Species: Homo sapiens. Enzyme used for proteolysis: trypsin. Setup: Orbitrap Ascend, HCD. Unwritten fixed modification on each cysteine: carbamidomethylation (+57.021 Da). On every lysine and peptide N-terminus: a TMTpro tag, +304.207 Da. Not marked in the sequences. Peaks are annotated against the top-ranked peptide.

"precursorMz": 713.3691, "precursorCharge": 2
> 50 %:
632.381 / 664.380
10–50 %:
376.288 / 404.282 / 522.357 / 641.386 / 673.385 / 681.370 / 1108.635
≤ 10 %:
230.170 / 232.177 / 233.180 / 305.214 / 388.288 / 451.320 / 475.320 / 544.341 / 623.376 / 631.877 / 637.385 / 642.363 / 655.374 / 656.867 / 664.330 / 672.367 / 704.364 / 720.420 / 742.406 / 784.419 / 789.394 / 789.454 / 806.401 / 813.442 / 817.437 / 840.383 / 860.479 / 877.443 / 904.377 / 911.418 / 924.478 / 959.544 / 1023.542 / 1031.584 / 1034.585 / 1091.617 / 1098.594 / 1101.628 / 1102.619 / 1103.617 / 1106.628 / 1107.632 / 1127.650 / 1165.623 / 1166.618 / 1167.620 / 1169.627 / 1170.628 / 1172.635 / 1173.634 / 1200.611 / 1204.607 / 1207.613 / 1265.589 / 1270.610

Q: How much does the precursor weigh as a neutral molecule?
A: The value is 1424.724 Da, the product of (m/z − 1.00728) and 2.

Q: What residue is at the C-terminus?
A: K, that is, lysine.

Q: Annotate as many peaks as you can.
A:
451.320  y1+ +K
522.357  y2+ +A
637.385  y3+ +D
784.419  y4+ +M(+15.99)
404.282  b1+ +V
475.320  b2+ +A
904.377  b5+ +S(+79.97)M(+15.99)D
720.420  y4-CH4SO+
924.478  y6-H3PO4+
544.341  b3-H3PO4+
806.401  b5-H3PO4+
840.383  b5-CH4SO+
877.443  b6-H3PO4+
911.418  b6-CH4SO+
376.288  a1+
664.380  prec-H3PO4++
681.370  prec-CH4SO++
704.364  prec-H2O++
305.214  whole tag

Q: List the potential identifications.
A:
#1 VAS(+79.97)M(+15.99)DAK (near certain, 99%)